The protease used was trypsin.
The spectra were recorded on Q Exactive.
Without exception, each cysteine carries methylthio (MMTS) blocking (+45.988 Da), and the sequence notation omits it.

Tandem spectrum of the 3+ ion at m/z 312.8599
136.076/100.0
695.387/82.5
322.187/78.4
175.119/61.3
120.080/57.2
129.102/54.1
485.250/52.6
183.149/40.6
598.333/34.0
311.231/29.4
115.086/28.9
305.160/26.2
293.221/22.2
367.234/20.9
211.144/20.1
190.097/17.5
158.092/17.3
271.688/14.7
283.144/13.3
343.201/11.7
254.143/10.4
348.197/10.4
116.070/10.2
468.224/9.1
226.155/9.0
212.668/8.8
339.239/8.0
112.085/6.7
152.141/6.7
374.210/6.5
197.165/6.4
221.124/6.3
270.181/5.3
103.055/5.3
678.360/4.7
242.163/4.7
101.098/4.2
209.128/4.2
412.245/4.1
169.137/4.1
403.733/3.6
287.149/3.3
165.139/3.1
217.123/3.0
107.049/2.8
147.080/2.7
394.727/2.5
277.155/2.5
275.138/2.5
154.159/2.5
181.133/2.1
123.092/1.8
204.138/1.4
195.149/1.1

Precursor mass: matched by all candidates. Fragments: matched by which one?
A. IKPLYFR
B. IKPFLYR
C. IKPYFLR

A, namely IKPLYFR. Matches (b and y ions) = 8 for A, 6 for B and 6 for C.

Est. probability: 0.99
Peak annotations: 175.12 -> y1, 322.19 -> y2, 485.25 -> y3, 598.33 -> y4, 695.39 -> y5, 348.20 -> y5++, 412.25 -> y6++, 339.24 -> b3, 158.09 -> y1-NH3, 305.16 -> y2-NH3, 468.22 -> y3-NH3, 678.36 -> y5-NH3, 403.73 -> y6-NH3++, 183.15 -> internal-PL-CO, 211.14 -> internal-PL, 226.16 -> internal-KP, 277.16 -> internal-LY, 374.21 -> internal-PLY, 120.08 -> immonium F, 136.08 -> immonium Y